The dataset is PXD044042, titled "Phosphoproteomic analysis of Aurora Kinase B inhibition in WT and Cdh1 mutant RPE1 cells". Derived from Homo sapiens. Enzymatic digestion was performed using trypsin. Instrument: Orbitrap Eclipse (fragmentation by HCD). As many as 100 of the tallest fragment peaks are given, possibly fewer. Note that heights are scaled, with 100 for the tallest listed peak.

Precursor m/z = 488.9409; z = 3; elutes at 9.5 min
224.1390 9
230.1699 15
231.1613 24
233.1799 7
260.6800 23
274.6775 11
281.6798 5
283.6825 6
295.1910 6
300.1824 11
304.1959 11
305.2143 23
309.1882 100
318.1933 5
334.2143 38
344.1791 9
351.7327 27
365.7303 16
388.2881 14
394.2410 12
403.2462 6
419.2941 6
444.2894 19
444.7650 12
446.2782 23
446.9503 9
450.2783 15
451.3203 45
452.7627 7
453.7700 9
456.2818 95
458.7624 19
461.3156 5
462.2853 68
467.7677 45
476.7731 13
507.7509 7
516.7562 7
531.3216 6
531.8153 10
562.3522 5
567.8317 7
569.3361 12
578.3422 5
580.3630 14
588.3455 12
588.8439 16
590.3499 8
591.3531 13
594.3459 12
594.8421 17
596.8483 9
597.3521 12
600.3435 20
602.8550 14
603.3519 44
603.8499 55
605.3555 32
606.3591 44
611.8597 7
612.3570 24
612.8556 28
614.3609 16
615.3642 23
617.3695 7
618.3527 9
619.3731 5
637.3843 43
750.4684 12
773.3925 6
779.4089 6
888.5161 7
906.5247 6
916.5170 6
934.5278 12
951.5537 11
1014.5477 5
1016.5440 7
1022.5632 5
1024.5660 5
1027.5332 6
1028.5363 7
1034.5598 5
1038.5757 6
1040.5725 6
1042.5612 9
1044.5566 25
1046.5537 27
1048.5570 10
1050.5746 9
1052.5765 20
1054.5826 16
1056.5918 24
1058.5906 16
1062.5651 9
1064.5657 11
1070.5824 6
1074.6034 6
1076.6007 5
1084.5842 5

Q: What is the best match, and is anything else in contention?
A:
1. [+304.2071]-RSS[+79.9663]LGEK[+304.2071] [confident, 98%]

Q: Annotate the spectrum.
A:
| m/z | ion |
|---|---|
| 231.1613 | b1^2 |
| 274.6775 | b2^2 |
| 281.6798 | y2-H2O^2 |
| 305.2143 | tag ion |
| 309.1882 | b3-H3PO4^2 |
| 365.7303 | b4-H3PO4^2 |
| 394.2410 | b5-H3PO4^2 |
| 451.3203 | y1 |
| 456.2818 | p-H3PO4^3 |
| 458.7624 | b6-H3PO4^2 |
| 461.3156 | b1 |
| 507.7509 | b6^2 |
| 531.3216 | b2-NH3 |
| 562.3522 | y2-H2O |
| 580.3630 | y2 |
| 617.3695 | b3-H3PO4 |
| 619.3731 | y3-H2O |
| 637.3843 | y3 |
| 750.4684 | y4 |
| 906.5247 | y6-H3PO4 |
| 916.5170 | b6-H3PO4 |